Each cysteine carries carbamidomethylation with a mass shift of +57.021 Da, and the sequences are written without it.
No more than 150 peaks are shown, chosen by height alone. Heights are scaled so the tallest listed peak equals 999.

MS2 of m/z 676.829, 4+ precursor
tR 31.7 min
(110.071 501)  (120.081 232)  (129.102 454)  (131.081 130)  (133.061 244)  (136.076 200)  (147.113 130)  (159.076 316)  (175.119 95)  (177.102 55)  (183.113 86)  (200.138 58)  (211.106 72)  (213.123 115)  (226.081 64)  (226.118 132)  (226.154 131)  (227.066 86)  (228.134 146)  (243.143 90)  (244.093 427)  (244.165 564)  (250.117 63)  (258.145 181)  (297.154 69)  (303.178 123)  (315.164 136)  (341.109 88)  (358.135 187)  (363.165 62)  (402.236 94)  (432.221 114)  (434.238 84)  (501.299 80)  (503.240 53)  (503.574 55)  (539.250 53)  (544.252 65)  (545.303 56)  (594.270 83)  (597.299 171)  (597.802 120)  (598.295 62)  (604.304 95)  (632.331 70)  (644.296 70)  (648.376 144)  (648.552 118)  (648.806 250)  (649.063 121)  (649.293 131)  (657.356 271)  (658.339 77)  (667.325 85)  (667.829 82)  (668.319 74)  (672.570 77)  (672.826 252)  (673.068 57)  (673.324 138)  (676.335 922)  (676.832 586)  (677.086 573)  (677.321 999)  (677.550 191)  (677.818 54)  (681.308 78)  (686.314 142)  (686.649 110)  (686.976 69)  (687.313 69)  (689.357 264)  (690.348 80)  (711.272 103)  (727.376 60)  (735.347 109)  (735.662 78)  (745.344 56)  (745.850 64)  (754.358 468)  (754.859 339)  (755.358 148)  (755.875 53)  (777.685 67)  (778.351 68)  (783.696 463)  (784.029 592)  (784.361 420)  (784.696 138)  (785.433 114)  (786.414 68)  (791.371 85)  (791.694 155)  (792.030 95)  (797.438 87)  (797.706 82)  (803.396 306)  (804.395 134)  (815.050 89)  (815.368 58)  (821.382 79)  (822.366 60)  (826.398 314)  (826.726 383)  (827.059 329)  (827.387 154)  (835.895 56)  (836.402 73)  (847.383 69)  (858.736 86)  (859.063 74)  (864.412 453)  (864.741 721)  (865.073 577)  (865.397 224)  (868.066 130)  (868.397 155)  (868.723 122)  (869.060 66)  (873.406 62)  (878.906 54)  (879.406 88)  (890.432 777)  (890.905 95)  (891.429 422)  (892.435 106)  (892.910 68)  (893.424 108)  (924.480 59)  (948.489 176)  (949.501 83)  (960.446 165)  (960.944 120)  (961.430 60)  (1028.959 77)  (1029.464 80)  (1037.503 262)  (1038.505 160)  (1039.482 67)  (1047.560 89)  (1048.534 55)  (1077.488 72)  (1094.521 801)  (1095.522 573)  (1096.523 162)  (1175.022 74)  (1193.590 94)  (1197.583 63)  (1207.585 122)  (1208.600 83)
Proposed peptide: INKPRAEDSGEYHCVYHFVSAPK
Probability correct: 0.99
Competing matches: none in contention
Modifications: only the fixed ones; Elemental formula: C120H178N34O36S; Explained intensity: 49%; Backbone bonds with an ion: 16 of 22; Precursor neutral mass: 2703.287 Da
Ions assigned: 110.071 is immonium H; 120.081 is immonium F; 129.102 is y1-H2O; 136.076 is immonium Y; 147.113 is y1; 200.138 is a2; 211.106 is b2-NH3; 226.154 is y2-H2O; 228.134 is b2; 244.165 is y2; 258.145 is internal VSA; 402.236 is y4; 501.299 is y5; 503.240 is y12+++; 503.574 is y12+++ iso1; 594.270 is y15+++; 604.304 is y10++; 648.376 is y6; 648.552 is y22++++; 648.806 is y22++++ iso1; 649.063 is y22++++ iso2; 672.570 is precursor-NH3++++; 672.826 is y11++; 673.324 is y11++ iso1; 676.832 is precursor++++; 677.086 is precursor++++ iso1; 686.314 is b17+++; 686.649 is b17+++ iso1; 735.347 is b18+++; 745.344 is y12-H2O++; 745.850 is y12-NH3++; 754.358 is y12++; 754.859 is y12++ iso1; 755.358 is y12++ iso2; 783.696 is y20+++; 784.029 is y20+++ iso1; 784.361 is y20+++ iso2; 784.696 is y20+++ iso3; 785.433 is y7; 826.398 is y21+++; 826.726 is y21+++ iso1; 827.059 is y21+++ iso2; 827.387 is y21+++ iso3; 847.383 is y14++; 864.412 is y22+++; 864.741 is y22+++ iso1; 865.073 is y22+++ iso2; 878.906 is b15++; 879.406 is b15++ iso1; 890.905 is y15++; 924.480 is b8; 948.489 is y8; 949.501 is y8 iso1; 960.446 is b16++; 960.944 is b16++ iso1; 1028.959 is b17++; 1029.464 is b17++ iso1; 1047.560 is y9; 1175.022 is y20++; 1197.583 is b11; 1207.585 is y10

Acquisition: Organisms in this study: Homo sapiens and Mus musculus. Sample conditions: strain: C57BL/6; material: cerebellum; genotype: wild type; extract: whole tissue lysate (8 M urea); method: Orbitrap Exploris 480. The peptides come from proteins digested with trypsin. Frag. method: HCD.